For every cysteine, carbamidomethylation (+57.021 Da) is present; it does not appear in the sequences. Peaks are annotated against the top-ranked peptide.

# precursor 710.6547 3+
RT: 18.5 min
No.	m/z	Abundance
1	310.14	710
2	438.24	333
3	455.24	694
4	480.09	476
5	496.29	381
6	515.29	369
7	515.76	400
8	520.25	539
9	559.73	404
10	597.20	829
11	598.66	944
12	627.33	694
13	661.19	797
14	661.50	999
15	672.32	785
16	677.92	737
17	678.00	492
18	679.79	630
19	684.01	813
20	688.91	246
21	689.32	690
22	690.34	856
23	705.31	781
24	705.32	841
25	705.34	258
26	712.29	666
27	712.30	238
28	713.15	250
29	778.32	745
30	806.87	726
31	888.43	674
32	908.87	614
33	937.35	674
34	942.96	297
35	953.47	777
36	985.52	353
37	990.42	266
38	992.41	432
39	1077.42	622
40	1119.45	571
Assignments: 520.25 (y4); 990.42 (y7); 559.73 (y8²⁺); 496.29 (b4); 627.33 (b5); 992.41 (b15²⁺); 678.00 (p-H3PO4³⁺); 689.32 (p-CH4SO³⁺)
Peptide call: RPLEMEQQQAY[+79.9663]RPEM[+15.9949]K
How sure: 90%
Mods: phosphorylation on Y11 and oxidation on M15
Molecular formula: C86H141N26O31PS2
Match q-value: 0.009

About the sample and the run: This one is from Homo sapiens. Lysate digested with EasyPep Mini kit; phosphopeptides enriched with High-Select TiO2 kit; LC-MS/MS. Digestion of the proteins employed trypsin.